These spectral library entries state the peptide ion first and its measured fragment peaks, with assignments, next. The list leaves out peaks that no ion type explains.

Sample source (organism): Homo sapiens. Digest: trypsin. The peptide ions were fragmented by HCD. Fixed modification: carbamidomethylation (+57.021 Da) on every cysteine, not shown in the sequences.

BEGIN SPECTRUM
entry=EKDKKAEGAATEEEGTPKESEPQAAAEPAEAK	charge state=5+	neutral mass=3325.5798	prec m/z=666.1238
# m/z|Intensität|Zuordnung
1123.031|184|b21(2+)
968.474|90|y10-NH3
857.435|545|y9
837.893|332|b16(2+)
787.380|162|b15(2+)
786.398|558|y8
769.367|97|y8-NH3
758.866|110|b14(2+)
749.017|283|b21(3+)
715.362|855|y7
694.335|352|b13(2+)
685.338|158|b13-H2O(2+)
644.327|185|y6
630.320|220|b12(2+) iso1
629.820|169|b12(2+)
626.318|151|y6-H2O
620.814|137|b12-H2O(2+)
571.271|312|int. PKESE
565.297|89|b11(2+)
556.291|175|b11-H2O(2+)
533.266|111|y11-NH3(2+)
515.282|1000|y5
479.252|95|b9(2+)
418.228|103|y4
373.174|95|b3
369.177|207|int. AAEP
347.194|99|y3
298.139|333|int. AEP
258.145|167|b2
240.134|285|b2-H2O
226.155|127|int. PK
226.118|495|int. PQ
218.150|117|y2
201.087|109|int. AE
169.097|119|int. PA
147.113|152|y1
143.082|102|int. AA
129.102|331|y1-H2O
END SPECTRUM
How sure: 99%

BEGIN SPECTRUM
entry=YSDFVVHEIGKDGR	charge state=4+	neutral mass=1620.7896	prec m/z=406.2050
# m/z|Intensität|Zuordnung
911.471|92|y8
774.411|231|y7
686.355|47|y12(2+)
645.368|178|y6
628.841|111|y11(2+)
555.308|93|y10(2+)
532.285|137|y5
505.773|206|y9(2+)
456.239|354|y8(2+)
366.177|49|int. VHE
350.136|54|int. SDF
347.168|80|y3
267.109|80|int. HE
263.103|60|int. DF
247.145|47|int. FV
237.135|98|int. VH
235.108|150|int. DF-CO
232.141|261|y2
223.108|101|a2
219.150|75|int. FV-CO
203.067|76|int. SD
175.119|64|y1
175.072|92|int. SD-CO
159.092|81|y4(3+)
136.076|1000|immonium Y
120.081|418|immonium F
110.072|203|immonium H
102.055|50|immonium E
END SPECTRUM
How sure: 99%

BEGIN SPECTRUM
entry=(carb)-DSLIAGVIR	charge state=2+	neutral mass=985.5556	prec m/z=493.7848
# m/z|Intensität|Zuordnung
828.529|87|y8
741.499|70|y7
628.412|800|y6
515.329|1000|y5
472.237|86|b4
444.292|438|y4
387.269|39|y3
359.155|342|b3
341.145|309|b3-H2O
331.160|101|a3
288.202|66|y2
271.176|49|y2-NH3
246.071|246|b2
228.061|84|b2-H2O
213.159|60|int. VI
201.123|42|int. SL
185.164|33|int. VI-CO
END SPECTRUM
How sure: 99%